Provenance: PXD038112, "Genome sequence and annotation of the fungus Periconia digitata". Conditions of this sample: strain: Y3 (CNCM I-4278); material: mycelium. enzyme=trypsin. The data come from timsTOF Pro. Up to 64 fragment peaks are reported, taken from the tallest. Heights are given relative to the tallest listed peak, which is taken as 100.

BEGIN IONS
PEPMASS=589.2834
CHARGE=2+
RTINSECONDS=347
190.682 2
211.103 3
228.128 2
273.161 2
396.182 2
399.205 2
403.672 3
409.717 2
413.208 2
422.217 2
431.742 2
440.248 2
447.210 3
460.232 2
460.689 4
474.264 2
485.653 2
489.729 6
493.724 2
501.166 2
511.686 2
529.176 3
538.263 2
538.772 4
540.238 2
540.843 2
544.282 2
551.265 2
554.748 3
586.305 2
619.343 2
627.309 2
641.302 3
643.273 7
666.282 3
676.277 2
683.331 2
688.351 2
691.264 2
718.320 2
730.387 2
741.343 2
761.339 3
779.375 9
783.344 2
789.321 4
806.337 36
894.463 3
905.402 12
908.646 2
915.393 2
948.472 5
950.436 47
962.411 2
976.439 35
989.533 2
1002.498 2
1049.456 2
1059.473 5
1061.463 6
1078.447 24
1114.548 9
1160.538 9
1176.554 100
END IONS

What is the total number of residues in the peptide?
A total of 11 residues.

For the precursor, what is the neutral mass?
Neutral mass: 1176.552 Da; formula: (m/z − 1.00728) × 2.

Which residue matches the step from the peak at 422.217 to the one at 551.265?
Here the gap is 129.048, a match for glutamate (E) with its residue mass of 129.043.

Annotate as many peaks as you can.
y4 422.22
y5 +E 551.27
y6 +D 666.28
y7 +L 779.38
y8(2+) +N 447.21
y9 +G 950.44
b4 399.21
b6 +LD 627.31
y10-NH3 1061.46
b2-NH3 211.10

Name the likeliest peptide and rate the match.
VQGNLDESTSK (0.99)

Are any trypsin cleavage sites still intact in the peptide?
Zero.

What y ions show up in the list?
y4, y5, y6, y7, y8 and y9.

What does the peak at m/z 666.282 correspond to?
m/z 666.282: y6, the last 6 residues (DESTSK), charge 1+.

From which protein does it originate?
Myosin-2 (PDIGIT_LOCUS6387, A0A9W4XIM7), residues 1010 to 1020.